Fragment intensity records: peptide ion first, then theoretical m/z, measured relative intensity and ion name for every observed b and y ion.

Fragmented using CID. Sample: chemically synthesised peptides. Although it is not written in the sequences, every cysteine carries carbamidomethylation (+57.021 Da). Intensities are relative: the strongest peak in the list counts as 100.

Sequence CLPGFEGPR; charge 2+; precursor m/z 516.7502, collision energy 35
175.119 1 y1
272.172 1 y2
274.122 27 b2
303.156 1 y5++
329.193 3 y3
371.175 2 b3
380.193 16 y7++
428.196 1 b4
436.735 1 y8++
458.236 3 y4
575.265 1 b5
605.304 1 y5
662.326 2 y6
704.307 2 b6
759.378 100 y7
761.329 3 b7
858.381 1 b8
872.462 1 y8

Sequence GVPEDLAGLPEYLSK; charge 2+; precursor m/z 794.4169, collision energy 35
234.145 1 y2
254.150 1 b3
347.229 1 y3
383.193 1 b4
489.269 1 y9++
498.219 1 b5
510.292 2 y4
603.324 1 y11++
611.304 3 b6
639.335 1 y5
682.341 9 b7
716.372 100 y13++
736.388 24 y6
739.362 3 b8
765.906 1 y14++
849.472 5 y7
852.446 14 b9
906.493 18 y8
949.499 1 b10
977.530 8 y9
1078.542 1 b11
1090.614 2 y10
1205.641 1 y11
1241.605 1 b12
1334.684 1 y12
1354.689 3 b13
1431.737 1 y13
1441.721 1 b14

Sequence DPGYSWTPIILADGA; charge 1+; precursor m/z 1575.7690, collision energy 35
446.225 1 y5
706.283 9 b6
769.445 100 y8
807.331 59 b7
870.493 33 y9
904.384 3 b8
1017.468 46 b9
1056.572 11 y10
1130.552 80 b10
1143.604 28 y11
1243.636 58 b11
1306.668 3 y12
1314.673 35 b12
1363.689 4 y13
1429.700 40 b13
1486.721 14 b14